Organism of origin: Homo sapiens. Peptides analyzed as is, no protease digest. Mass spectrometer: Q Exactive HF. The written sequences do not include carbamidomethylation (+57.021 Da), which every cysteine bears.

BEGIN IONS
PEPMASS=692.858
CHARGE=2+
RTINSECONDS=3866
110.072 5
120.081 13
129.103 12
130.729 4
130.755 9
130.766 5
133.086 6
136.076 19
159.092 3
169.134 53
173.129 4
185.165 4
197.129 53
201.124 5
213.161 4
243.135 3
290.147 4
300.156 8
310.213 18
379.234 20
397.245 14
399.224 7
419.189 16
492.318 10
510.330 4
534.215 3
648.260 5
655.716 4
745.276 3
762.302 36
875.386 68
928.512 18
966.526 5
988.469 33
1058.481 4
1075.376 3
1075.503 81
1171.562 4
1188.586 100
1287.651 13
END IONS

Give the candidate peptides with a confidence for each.
* PVLSILNNDERD (prob. 0.99)

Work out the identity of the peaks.
169.134 = a2 | 173.129 = int. LS-CO | 185.165 = int. VL-CO | 197.129 = b2 | 201.124 = int. LS | 213.161 = int. VL | 290.147 = y2 | 310.213 = b3 | 379.234 = b4-H2O | 397.245 = b4 | 419.189 = y3 | 492.318 = b5-H2O | 510.330 = b5 | 534.215 = y4 | 648.260 = y5 | 745.276 = y6-NH3 | 762.302 = y6 | 875.386 = y7 | 966.526 = b9 | 988.469 = y8 | 1058.481 = y9-NH3 | 1075.503 = y9 | 1171.562 = y10-NH3 | 1188.586 = y10 | 1287.651 = y11

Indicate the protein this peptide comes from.
Mini-chromosome maintenance complex-binding protein (MCMBP, Q9BTE3), residues 266 to 277.

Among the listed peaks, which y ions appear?
y2, y3, y4, y5, y6, y7, y8, y9, y10 and y11.